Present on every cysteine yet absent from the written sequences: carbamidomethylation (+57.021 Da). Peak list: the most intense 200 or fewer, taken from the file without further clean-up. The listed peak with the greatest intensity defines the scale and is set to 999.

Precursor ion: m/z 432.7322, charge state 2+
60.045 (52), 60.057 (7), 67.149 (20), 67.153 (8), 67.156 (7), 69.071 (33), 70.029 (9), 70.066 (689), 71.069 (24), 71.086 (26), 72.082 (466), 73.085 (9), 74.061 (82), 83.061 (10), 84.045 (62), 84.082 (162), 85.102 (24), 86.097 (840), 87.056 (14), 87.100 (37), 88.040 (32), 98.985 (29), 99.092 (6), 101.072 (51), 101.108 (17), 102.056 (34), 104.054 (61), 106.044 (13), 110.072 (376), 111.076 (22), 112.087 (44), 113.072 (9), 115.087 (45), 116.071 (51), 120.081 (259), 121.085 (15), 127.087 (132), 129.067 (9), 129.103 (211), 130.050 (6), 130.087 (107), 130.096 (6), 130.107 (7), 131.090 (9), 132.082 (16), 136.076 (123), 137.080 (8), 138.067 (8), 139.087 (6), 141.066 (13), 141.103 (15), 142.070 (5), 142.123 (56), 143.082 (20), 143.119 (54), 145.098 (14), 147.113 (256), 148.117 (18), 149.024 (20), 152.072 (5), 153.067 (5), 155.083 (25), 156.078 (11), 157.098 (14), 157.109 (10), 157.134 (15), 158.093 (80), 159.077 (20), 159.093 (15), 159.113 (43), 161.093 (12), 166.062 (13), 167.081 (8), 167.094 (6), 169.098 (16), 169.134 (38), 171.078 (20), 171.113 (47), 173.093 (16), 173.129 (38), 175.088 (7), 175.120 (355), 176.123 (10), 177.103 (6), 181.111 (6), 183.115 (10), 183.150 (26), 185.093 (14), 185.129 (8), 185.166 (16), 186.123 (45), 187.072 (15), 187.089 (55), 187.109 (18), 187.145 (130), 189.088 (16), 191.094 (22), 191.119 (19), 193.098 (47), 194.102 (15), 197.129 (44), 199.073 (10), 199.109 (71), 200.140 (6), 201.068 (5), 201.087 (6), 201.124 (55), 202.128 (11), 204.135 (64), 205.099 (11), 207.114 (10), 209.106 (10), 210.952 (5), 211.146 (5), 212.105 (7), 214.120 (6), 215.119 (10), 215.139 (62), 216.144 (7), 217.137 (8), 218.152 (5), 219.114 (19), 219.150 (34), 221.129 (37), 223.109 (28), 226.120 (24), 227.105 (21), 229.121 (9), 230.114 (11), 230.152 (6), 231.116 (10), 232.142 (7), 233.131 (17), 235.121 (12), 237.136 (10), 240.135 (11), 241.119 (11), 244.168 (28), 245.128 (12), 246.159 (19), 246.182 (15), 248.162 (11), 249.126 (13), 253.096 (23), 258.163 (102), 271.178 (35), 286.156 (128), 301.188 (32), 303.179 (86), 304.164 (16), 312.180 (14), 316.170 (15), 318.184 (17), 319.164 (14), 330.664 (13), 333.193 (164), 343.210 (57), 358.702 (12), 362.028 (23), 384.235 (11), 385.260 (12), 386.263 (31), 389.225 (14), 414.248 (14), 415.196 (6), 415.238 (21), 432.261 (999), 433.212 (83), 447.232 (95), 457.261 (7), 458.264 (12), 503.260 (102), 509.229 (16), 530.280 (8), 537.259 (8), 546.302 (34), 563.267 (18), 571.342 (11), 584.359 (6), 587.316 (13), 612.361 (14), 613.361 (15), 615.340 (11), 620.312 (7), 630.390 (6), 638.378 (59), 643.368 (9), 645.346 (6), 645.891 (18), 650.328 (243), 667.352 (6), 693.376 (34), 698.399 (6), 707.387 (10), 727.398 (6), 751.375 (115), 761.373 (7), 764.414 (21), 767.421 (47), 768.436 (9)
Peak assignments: 175.120 (y1); 303.179 (y2); 503.260 (y4); 650.328 (y5); 751.375 (y6); 215.139 (b2); 157.109 (y1-H2O); 158.093 (y1-NH3); 415.196 (y3-NH3); 197.129 (b2-H2O); 415.238 (b4-H2O); 187.145 (a2); 74.061 (Imm-T); 84.045 (Imm-E-H2O); 86.097 (Imm-L/I); 101.072 (Imm-Q); 102.056 (Imm-E); 112.087 (Imm-R-NH3); 120.081 (Imm-F); 87.100 (Imm-L/I isotope); 121.085 (Imm-F isotope); 176.123 (y1 isotope); 216.144 (b2 isotope)
Rank 1: ITFAEQR
How sure: 95%
Chemical formula: C38H61N11O12 | Monoisotopic mass: 863.4501 Da | Error: -0.3 ppm | Bond coverage: 5 of 6 | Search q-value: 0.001 | Protein match: A-factor receptor protein (arpA7, A0ABY3ZCJ3) | Protein positions: 196-202 | Organism: Streptomyces rimosus | Order not shown by the fragments: A4-E5

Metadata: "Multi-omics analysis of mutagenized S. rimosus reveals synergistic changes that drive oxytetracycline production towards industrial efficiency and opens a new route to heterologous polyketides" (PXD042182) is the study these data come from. Sample species: Streptomyces rimosus subsp. rimosus. Experimental condition: material: cells. Cleavage enzyme: trypsin. Mass spectrometer: Q Exactive HF. The software merged each recognised isotope cluster into one peak at charge 1.